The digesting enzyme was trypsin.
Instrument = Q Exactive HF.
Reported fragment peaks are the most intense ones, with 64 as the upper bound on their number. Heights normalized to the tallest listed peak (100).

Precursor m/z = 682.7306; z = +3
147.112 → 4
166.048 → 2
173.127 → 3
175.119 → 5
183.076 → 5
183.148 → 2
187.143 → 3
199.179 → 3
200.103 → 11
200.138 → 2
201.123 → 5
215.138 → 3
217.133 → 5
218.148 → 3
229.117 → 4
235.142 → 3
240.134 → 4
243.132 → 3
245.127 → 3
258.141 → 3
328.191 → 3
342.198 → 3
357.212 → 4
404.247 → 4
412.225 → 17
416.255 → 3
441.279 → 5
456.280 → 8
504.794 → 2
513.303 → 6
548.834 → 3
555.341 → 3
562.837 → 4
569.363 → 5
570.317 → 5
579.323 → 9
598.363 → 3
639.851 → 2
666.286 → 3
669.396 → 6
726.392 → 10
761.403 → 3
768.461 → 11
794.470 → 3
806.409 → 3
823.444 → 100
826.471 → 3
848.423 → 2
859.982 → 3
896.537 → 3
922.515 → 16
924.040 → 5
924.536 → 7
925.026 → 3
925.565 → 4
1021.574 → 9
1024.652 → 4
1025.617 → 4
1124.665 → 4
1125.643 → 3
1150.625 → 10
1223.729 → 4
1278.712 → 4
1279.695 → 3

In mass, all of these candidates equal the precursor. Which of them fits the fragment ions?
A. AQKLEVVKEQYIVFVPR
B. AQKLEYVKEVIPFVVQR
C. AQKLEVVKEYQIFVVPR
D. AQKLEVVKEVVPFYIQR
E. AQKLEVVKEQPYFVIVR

The answer is AQKLEVVKEVVPFYIQR, option D.

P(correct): 99%
Ions assigned: y1 at 175.12 | y3 at 416.26 | y4 at 579.32 | y5 at 726.39 | y6 at 823.44 | y6^2 at 412.23 | y7 at 922.52 | y8 at 1021.57 | y9 at 1150.63 | y10 at 1278.71 | y14^2 at 859.98 | y15^2 at 924.04 | b2 at 200.10 | b4 at 441.28 | b5 at 570.32 | b6 at 669.40 | b7 at 768.46 | b9^2 at 513.30 | b10 at 1124.67 | b10^2 at 562.84 | b11 at 1223.73 | y6-17 at 806.41 | b2-17 at 183.08 | b9-17^2 at 504.79 | EV-28 internal at 201.12 | LE-28 internal at 215.14 | PF-28 internal at 217.13 | EV internal at 229.12 | LE internal at 243.13 | PF internal at 245.13 | VKE internal at 357.21 | EVVK internal at 456.28 | y15^2+i at 924.54